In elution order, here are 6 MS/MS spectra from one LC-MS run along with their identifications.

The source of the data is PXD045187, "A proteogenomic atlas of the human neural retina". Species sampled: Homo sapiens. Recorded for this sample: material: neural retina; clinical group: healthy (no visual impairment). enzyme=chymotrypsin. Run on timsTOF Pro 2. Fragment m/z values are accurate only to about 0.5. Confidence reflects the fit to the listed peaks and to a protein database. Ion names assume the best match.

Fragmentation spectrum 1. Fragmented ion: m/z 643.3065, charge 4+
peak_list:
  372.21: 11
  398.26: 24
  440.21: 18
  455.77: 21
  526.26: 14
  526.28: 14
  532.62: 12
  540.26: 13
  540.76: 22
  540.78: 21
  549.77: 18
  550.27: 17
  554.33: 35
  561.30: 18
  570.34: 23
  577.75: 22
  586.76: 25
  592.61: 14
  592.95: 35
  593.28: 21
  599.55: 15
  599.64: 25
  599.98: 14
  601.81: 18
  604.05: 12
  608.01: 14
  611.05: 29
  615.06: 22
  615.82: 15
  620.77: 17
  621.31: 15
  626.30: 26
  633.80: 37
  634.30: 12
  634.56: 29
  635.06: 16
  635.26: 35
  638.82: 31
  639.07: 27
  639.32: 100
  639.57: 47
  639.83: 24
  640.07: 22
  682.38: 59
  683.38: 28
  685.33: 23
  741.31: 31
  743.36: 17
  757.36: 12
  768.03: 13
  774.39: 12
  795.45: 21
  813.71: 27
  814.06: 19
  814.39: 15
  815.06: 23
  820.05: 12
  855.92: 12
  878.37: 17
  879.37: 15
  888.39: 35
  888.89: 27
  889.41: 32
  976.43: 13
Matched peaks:
m/z 554.33: y4
m/z 682.38: y5 +Q
m/z 795.45: y6 +L
m/z 685.33: y11(2+)
m/z 774.39: b7
m/z 976.43: b9 +DS
m/z 888.39: b16(2+)
m/z 540.26: b5-H2O
m/z 757.36: b7-NH3 or b14-H2O(2+)
m/z 638.82: precursor-H2O(4+)
m/z 683.38: y5+i
First choice: KTDRGTDDSPKDSQEDLQERHL
How sure: 99%
Could also be: nothing close
Elemental formula: C103H168N34O43
Precursor error: -1.4 ppm

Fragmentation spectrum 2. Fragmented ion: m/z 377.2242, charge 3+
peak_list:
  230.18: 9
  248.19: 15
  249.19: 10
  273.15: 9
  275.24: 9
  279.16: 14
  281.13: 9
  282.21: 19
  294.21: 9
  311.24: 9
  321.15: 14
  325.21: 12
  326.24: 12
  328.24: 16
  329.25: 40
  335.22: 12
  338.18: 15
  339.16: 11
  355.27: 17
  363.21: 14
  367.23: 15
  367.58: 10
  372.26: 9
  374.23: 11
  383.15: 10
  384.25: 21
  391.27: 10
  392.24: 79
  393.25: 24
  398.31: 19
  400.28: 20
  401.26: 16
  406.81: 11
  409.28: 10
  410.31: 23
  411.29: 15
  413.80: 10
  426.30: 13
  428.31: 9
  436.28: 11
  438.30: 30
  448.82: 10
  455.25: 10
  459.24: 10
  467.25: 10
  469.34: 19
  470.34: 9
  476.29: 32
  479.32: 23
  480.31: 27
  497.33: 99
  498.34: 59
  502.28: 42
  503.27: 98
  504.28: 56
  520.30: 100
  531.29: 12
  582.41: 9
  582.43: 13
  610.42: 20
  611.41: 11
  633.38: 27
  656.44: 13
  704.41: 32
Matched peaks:
m/z 248.19: y2 +TK
m/z 335.22: y3 +S
m/z 392.24: y4 +G
m/z 520.30: y5 +Q
m/z 633.38: y6 +L
m/z 704.41: y7 +A
m/z 329.25: b3 +SKI
m/z 426.30: b4 +P
m/z 497.33: b5 +A
m/z 610.42: b6 +L
m/z 230.18: y2-H2O
m/z 374.23: y4-H2O
m/z 311.24: b3-H2O
m/z 409.28: b4-NH3
m/z 398.31: b8(2+) or a4
m/z 393.25: y4+i
First choice: SKIPALQGSTK
How sure: 99%
Could also be: nothing close
Elemental formula: C49H88N14O16
Precursor error: +0.4 ppm
Species: Homo sapiens

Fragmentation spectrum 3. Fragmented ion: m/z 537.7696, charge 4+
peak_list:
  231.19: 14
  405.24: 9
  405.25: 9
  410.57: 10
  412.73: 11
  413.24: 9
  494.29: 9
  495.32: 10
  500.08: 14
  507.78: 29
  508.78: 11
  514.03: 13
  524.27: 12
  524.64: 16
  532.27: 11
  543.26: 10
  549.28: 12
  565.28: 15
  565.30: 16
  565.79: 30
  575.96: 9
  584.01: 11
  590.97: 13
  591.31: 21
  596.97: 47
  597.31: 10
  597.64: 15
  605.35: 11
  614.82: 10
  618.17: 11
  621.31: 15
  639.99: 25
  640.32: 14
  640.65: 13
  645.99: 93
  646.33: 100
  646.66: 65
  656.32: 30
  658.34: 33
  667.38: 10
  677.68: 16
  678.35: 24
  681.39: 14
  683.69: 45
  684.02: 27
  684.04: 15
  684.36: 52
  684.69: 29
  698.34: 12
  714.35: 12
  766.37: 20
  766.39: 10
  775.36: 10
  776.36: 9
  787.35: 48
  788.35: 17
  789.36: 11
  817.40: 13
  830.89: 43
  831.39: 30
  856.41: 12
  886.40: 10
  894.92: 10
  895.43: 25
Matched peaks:
m/z 413.24: y3 +KEH
m/z 656.32: y5 +DQ
m/z 787.35: y6 +M
m/z 886.40: y7 +V
m/z 565.30: y9(2+) +DK
m/z 614.82: y10(2+) +V
m/z 658.34: y11(2+) +S
m/z 766.37: y13(2+) +SE
m/z 830.89: y14(2+) +E
m/z 894.92: y15(2+) +K
m/z 596.97: y15(3+)
m/z 646.33: y16(3+) +F
m/z 683.69: y17(3+) +L
m/z 681.39: b12(2+)
m/z 524.27: y4-NH3
m/z 788.35: y6+i
First choice: VLFKESESVDKVMDQKEH
How sure: 99%
Could also be: nothing close
Elemental formula: C93H150N24O32S
Precursor error: -3.5 ppm
Species: Homo sapiens

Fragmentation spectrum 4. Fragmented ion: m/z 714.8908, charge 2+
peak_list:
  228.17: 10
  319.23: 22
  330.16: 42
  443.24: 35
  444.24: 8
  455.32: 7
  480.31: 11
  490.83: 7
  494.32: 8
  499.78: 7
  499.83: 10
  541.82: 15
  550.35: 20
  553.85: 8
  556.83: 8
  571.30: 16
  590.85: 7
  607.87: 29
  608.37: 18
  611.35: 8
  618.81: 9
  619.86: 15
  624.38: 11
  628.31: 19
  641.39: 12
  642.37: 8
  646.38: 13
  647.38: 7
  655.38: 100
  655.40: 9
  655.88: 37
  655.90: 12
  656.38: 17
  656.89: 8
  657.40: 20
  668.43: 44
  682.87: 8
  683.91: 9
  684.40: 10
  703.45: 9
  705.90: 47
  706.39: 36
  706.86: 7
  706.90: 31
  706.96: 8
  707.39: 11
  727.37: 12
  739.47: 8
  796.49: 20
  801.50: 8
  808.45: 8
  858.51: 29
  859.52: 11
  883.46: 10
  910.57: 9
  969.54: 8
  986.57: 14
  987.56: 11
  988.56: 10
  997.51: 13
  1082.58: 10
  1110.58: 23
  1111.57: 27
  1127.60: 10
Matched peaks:
m/z 319.23: y3 +KAT
m/z 801.50: y7
m/z 858.51: y8 +G
m/z 986.57: y9 +Q
m/z 550.35: y10(2+) +L
m/z 607.87: y11(2+) +D
m/z 657.40: y12(2+) +V
m/z 330.16: b3 +DVD
m/z 443.24: b4 +L
m/z 571.30: b5 +Q
m/z 628.31: b6 +G
m/z 727.37: b7 +V
m/z 883.46: b8 +R
m/z 997.51: b9 +N
m/z 1110.58: b10 +I
m/z 655.38: b12(2+) +KA
m/z 684.40: y6-H2O
m/z 1082.58: a10 or y10-NH3
m/z 705.90: precursor-H2O(2+)
m/z 444.24: b4+i
m/z 859.52: y8+i
m/z 987.56: y9+i
First choice: DVDLQGVRNIKAT
How sure: 99%
Could also be: nothing close
Elemental formula: C60H105N19O21
Precursor error: -4.3 ppm
Species: Homo sapiens

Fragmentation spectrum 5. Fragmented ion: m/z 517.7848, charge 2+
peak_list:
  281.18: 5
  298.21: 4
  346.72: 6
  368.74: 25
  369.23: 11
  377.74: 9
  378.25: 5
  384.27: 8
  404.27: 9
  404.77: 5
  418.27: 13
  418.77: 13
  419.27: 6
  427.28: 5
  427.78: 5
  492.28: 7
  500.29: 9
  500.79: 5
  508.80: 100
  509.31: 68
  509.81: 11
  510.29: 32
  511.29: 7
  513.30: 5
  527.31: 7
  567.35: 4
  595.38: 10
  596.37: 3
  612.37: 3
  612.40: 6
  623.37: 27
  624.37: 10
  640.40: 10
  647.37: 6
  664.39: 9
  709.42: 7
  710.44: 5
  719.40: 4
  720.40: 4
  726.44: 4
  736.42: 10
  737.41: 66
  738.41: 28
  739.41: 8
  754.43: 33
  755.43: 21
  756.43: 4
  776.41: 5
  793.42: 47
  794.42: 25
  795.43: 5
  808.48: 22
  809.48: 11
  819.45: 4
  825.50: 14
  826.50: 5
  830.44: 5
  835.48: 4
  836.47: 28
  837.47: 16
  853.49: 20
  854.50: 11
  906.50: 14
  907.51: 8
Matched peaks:
m/z 281.18: y2 +VY
m/z 664.39: y5 +RIN
m/z 793.42: y6 +E
m/z 906.50: y7 +L
m/z 527.31: b4
m/z 640.40: b5 +I
m/z 754.43: b6 +N
m/z 853.49: b7 +V
m/z 647.37: y5-NH3
m/z 776.41: y6-NH3
m/z 623.37: b5-NH3
m/z 736.42: b6-H2O
m/z 737.41: b6-NH3
m/z 835.48: b7-H2O
m/z 836.47: b7-NH3
m/z 612.40: a5
m/z 726.44: a6
m/z 508.80: precursor-H2O(2+)
m/z 624.37: b5-NH3+i
m/z 738.41: b6-NH3+i
m/z 755.43: b6+i
m/z 794.42: y6+i
m/z 837.47: b7-NH3+i
m/z 854.50: b7+i
m/z 907.51: y7+i
First choice: QLERINVY
How sure: 99%
Could also be: nothing close
Elemental formula: C46H75N13O14
Precursor error: -0.6 ppm

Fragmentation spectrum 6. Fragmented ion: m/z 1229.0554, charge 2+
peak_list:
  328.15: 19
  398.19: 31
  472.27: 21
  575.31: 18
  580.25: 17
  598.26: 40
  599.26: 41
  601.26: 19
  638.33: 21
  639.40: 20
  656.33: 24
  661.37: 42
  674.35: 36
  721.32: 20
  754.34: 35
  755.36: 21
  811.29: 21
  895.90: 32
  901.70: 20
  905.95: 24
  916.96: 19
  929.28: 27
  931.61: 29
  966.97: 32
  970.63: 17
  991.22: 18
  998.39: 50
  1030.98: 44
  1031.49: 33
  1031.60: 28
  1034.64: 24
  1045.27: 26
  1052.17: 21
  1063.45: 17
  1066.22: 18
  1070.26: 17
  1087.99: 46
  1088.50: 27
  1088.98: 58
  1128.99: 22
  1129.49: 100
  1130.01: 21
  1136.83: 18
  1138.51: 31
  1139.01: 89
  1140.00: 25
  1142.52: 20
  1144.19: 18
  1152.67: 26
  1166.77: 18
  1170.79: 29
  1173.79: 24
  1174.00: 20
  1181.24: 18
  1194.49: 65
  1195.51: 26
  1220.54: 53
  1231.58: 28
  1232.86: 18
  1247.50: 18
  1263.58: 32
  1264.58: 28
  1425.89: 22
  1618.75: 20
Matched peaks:
m/z 398.19: y3 +DTY
m/z 598.26: y5 +AE
m/z 754.34: y7 +GV
m/z 998.39: y9 +DE
m/z 1194.49: y11 +PV
m/z 1128.99: y22(2+)
m/z 575.31: b6
m/z 674.35: b7 +V
m/z 1263.58: b13
m/z 1087.99: b22(2+)
m/z 1138.51: b23(2+) +T
m/z 580.25: y5-H2O
m/z 656.33: b7-H2O
m/z 1063.45: a11
m/z 1220.54: precursor-H2O(2+)
m/z 755.36: y7+i
m/z 1195.51: y11+i
m/z 1264.58: b13+i
First choice: SISEGTVSDKSATPVDEGVAEDTY
How sure: 90%
Could also be: nothing close
Elemental formula: C102H161N25O45
Precursor error: -4.7 ppm
Species: Homo sapiens